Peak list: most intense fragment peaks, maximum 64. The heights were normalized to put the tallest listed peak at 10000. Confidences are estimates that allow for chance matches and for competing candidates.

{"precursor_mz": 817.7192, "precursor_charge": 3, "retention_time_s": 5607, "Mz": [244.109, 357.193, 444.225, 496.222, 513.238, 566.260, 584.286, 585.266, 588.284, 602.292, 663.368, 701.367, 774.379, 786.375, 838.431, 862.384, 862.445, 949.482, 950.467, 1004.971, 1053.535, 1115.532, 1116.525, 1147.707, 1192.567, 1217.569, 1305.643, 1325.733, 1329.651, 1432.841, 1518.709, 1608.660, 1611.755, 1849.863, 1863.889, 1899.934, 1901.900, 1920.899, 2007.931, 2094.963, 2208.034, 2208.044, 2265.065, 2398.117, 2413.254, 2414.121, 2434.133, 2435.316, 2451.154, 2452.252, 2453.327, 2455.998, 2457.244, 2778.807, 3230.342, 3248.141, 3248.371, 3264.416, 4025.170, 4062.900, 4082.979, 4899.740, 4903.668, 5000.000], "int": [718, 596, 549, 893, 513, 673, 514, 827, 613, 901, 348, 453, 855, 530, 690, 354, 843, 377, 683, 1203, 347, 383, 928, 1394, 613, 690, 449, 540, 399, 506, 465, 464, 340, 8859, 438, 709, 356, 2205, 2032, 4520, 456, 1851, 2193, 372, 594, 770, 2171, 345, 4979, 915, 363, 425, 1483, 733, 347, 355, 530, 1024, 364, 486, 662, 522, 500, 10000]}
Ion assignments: y4 at 588.284 | y5 +L at 701.367 | y6 +H at 838.431 | y8 +DY at 1116.525 | y9 +T at 1217.569 | y12 +GML at 1518.709 | y15 +PSF at 1849.863 | y16 +A at 1920.899 | y17 +S at 2007.931 | y18 +S at 2094.963 | y19 +L at 2208.044 | y20 +G at 2265.065 | b2 +WG at 244.109 | b3 +L at 357.193 | b4 +S at 444.225 | b6 +SA at 602.292 | b8 +PS at 786.375 | b17 at 1863.889 | b5-H2O at 513.238 | b6-H2O at 584.286 | precursor at 2451.154
Best candidate: WGLSSAPSFGMLTDYHLFYMK
Conf.: 0.99
Monoisotopic mass: 2450.1439 Da
Explained intensity: 49%
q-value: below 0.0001
Observed mass: 2450.136 Da
Order not fixed by the main ion series: P7-S8, G10-L12, D14-Y15, F18-K21

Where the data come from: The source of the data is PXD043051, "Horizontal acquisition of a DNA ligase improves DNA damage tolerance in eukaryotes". The origin of the sample is Adineta vaga. Experimental condition: material: whole animal soluble protein extract. Protein cleavage by trypsin. Acquisition was done on timsTOF Pro.